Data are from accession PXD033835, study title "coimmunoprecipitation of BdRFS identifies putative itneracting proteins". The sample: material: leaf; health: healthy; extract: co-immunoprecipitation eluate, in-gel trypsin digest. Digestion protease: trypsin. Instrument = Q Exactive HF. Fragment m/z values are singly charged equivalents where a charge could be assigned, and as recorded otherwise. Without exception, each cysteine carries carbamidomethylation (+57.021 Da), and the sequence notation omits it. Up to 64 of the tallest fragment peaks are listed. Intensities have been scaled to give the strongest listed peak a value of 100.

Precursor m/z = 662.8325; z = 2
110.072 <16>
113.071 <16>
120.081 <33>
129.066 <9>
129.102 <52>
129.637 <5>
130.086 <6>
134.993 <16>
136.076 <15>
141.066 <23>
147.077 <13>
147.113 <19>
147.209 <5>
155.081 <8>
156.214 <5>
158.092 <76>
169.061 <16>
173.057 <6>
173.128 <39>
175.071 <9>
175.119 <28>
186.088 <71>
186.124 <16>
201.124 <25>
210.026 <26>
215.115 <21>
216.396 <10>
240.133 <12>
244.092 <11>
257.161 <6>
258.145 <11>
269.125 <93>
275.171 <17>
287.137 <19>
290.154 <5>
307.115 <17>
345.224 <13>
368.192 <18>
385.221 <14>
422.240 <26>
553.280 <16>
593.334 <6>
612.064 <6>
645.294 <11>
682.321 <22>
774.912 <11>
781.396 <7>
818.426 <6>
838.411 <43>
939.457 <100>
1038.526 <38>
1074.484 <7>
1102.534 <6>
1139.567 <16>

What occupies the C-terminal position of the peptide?
Lysine, written K.

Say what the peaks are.
147.11 y1 +K; 275.17 y2 +Q; 422.24 y3 +F; 553.28 y4 +M; 682.32 y5 +E; 781.40 y6 +V; 838.41 y7 +G; 939.46 y8 +T; 1038.53 y9 +V; 1139.57 y10 +T; 186.09 b2 +NA; 287.14 b3 +T; 129.10 y1-H2O; 130.09 y1-NH3; 257.16 y2-H2O; 258.15 y2-NH3; 169.06 b2-NH3; 269.13 b3-H2O; 368.19 b4-H2O; 158.09 a2; 173.13 int(TV-CO); 201.12 int(TV); 120.08 imm. F

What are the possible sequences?
NATVTGVEMFQK
ID confidence: 0.99

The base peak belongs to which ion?
The peak at m/z 939.457 is y8: the last 8 residues (TGVEMFQK), charge 1+.

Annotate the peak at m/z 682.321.
m/z 682.321 is due to y5, that is, the last 5 residues (EMFQK), charge 1+.